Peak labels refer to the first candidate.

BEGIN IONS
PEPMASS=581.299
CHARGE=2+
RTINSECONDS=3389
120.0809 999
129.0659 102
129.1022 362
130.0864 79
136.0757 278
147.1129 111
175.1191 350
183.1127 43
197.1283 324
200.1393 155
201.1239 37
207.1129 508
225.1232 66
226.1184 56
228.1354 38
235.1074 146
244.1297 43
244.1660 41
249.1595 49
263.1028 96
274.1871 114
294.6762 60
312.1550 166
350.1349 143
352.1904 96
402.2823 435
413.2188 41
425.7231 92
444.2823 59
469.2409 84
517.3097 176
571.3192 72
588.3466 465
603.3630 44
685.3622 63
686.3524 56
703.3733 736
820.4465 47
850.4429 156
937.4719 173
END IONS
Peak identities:
* 175.12 = y1
* 274.19 = y2
* 402.28 = y3
* 517.31 = y4
* 588.35 = y5
* 294.68 = y5 2+
* 703.37 = y6
* 352.19 = y6 2+
* 850.44 = y7
* 425.72 = y7 2+
* 937.47 = y8
* 469.24 = y8 2+
* 225.12 = b2
* 312.16 = b3
* 571.32 = y5-NH3
* 685.36 = y6-H2O
* 686.35 = y6-NH3
* 207.11 = b2-H2O
* 197.13 = a2
* 183.11 = internal-IS-H2O
* 201.12 = internal-IS
* 235.11 = internal-SF
* 244.13 = internal-DK
* 263.10 = internal-FD
* 350.13 = internal-SFD
* 120.08 = immonium F
Match: (-17.03)-QISFDADKVR
Est. probability: 0.99
Lower-ranked matches: none
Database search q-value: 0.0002
Source protein: Small ribosomal subunit protein bS16 (rpsP, P62239)
Organism: Treponema denticola
Residues the ladder does not order: Q1-I2

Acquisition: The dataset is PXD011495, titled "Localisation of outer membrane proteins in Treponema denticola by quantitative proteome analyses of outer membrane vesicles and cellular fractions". Species: Treponema denticola ATCC 35405. The sample: strain: ATCC 35405. Protease: trypsin. The instrument used was Q Exactive.